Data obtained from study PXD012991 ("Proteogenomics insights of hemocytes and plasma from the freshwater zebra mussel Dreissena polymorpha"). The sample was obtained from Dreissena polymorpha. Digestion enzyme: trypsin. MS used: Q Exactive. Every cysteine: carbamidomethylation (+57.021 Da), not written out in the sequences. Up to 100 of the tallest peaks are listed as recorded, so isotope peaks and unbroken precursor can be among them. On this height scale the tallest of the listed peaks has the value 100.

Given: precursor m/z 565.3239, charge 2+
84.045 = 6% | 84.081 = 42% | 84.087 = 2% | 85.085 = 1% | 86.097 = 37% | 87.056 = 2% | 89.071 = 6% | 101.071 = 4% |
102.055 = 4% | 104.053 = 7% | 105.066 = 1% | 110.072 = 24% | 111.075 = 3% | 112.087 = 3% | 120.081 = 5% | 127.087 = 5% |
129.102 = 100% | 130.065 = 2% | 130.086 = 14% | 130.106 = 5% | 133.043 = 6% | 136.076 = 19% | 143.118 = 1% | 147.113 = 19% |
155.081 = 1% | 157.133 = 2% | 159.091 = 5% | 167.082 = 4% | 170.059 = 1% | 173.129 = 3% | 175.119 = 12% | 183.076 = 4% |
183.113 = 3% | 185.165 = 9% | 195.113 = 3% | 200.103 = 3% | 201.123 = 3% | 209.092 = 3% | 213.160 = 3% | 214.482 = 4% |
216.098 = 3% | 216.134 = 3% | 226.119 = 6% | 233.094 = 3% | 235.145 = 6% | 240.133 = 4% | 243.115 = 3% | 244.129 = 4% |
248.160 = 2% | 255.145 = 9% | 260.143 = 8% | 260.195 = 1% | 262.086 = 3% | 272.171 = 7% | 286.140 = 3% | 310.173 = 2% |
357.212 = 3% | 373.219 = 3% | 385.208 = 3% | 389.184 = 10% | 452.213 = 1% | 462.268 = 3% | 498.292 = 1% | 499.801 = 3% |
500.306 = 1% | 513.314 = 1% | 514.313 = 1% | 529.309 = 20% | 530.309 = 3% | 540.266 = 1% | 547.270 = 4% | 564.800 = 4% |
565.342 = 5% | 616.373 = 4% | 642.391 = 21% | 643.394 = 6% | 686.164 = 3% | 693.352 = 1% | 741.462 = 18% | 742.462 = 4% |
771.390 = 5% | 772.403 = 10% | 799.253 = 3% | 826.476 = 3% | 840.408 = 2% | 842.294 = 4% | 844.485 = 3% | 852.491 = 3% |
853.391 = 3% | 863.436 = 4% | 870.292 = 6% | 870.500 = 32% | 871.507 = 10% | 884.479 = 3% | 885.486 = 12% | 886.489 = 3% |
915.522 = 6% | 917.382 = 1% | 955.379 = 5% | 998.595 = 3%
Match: MKEVLGVTPR, firm
Monoisotopic mass: 1128.6325 Da
Precursor error: +0.6 ppm
Cleavages seen: 8 of 9
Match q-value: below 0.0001
Order not shown by the fragments: G6-V7
What each peak is:
84.045 imm E-H2O
84.081 imm K-NH3
85.085 imm K-NH3 13C
86.097 imm L/I
102.055 imm E
104.053 imm M
112.087 imm R-NH3
175.119 y1
243.115 b2-NH3
255.145 y2-NH3
260.143 b2
272.171 y2
357.212 KEV internal
373.219 y3
389.184 b3
499.801 y9++
500.306 y9++ 13C
529.309 y5
530.309 y5 13C
642.391 y6
643.394 y6 13C
741.462 y7
742.462 y7 13C
852.491 y8-H2O
870.500 y8
871.507 y8 13C
998.595 y9